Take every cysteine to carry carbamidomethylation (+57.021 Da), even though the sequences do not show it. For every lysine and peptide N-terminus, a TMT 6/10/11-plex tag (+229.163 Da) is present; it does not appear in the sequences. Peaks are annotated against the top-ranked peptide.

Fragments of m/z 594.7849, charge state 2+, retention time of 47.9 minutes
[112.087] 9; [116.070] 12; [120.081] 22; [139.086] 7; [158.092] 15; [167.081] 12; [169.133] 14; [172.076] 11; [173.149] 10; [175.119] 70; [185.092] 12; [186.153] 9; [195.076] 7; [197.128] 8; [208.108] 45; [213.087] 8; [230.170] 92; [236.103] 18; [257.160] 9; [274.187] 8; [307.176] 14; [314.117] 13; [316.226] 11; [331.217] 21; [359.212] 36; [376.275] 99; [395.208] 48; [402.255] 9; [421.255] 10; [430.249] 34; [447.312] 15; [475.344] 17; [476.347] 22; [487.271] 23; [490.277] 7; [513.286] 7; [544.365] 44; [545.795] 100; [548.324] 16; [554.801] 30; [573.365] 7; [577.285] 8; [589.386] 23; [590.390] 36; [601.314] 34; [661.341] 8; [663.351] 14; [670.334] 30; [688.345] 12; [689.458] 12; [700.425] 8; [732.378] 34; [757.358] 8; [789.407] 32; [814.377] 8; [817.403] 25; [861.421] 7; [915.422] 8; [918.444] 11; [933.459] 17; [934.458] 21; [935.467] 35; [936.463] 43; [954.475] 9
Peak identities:
| m/z | ion |
|---|---|
| 112.087 | imm R-NH3 |
| 120.081 | imm F |
| 158.092 | y1-NH3 |
| 175.119 | y1 |
| 230.170 | intact tag |
| 257.160 | y2-NH3 |
| 274.187 | y2 |
| 331.217 | a1 |
| 359.212 | b1 |
| 402.255 | a2 |
| 421.255 | y3 |
| 430.249 | b2 |
| 487.271 | b3 |
| 490.277 | y4-H3PO4 |
| 545.795 | prec-H3PO4++ |
| 601.314 | b4 |
| 661.341 | y6-H3PO4 |
| 670.334 | b5-H3PO4 |
| 732.378 | y7-H3PO4 |
| 817.403 | b6-H3PO4 |
Hits:
#1 EAGNS[+79.9663]FVR (prob. 99%)
Mods: phosphorylation on S5
Elemental formula: C45[13C]4H79N13[15N]O18P
Calculated monoisotopic mass: 1187.5539 Da
Precursor error: +1.1 ppm
Share of listed intensity explained: 42%
Cleavages seen: 7 of 7
From protein: 1-phosphatidylinositol 4,5-bisphosphate phosphodiesterase delta-3 (PLCD3, Q8N3E9)
Location: 569-576
Protein's organism: Homo sapiens
Neutral mass: 1187.555 Da
Residues the ladder does not order: none

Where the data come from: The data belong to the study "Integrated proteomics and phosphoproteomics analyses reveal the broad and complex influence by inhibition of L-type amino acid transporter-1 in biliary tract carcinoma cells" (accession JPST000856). The biological material was derived from Homo sapiens. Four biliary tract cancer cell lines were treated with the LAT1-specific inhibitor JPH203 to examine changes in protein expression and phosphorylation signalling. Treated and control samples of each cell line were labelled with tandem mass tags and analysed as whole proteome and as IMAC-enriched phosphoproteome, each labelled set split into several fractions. Recorded for this sample: strain: KKU-055; material: biliary tract cancer cells; extract: IMAC phosphopeptide enrichment. Proteins were subjected to digestion with trypsin. Acquired on Q Exactive.